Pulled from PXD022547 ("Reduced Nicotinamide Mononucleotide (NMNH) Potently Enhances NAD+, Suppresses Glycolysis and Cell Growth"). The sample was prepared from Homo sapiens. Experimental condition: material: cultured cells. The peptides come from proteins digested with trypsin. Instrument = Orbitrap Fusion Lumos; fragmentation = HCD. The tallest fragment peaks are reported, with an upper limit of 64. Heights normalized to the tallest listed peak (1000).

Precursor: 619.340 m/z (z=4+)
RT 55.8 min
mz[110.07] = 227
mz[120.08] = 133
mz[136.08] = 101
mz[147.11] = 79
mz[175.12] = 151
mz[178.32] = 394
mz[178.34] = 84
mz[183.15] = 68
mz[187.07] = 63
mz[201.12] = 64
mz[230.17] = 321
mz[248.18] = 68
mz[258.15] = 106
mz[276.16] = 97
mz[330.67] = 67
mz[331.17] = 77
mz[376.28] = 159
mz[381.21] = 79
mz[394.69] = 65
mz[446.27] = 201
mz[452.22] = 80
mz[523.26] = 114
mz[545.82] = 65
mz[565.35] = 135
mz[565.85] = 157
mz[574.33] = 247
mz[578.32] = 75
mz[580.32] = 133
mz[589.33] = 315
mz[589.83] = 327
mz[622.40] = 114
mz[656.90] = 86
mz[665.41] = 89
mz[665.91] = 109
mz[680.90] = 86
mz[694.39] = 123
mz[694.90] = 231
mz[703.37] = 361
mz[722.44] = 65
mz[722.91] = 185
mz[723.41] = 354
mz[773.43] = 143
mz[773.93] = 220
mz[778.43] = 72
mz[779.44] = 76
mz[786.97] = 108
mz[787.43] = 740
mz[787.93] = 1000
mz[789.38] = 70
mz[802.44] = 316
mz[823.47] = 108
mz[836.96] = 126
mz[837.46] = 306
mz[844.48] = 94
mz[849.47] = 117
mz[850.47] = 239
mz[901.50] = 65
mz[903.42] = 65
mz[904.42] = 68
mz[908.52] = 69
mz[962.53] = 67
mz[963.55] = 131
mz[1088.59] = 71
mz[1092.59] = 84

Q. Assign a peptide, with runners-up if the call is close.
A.
1. [TMT6plex]-ESTEK[TMT6plex]GSPLGEVVEQGITR [very high]

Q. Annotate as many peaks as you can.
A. 175.12 y1 | 230.17 whole tag | 276.16 y2 | 446.27 y4 | 545.82 b6++ | 574.33 y5 | 580.32 b7-H2O++ | 589.33 b7++ | 589.83 b7++ 13C | 694.39 b9++ | 703.37 y6 | 722.91 b10++ | 778.43 b11-H2O++ | 787.43 b11++ | 787.93 b11++ 13C | 802.44 y7 | 836.96 b12++ | 901.50 y8

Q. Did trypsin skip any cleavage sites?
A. 1, on the C-terminal side of K5.

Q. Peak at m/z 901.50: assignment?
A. m/z 901.50 is y8: the last 8 residues (VVEQGITR), charge 1+.

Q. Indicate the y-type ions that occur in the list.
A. y1, y2, y4, y5, y6, y7 and y8.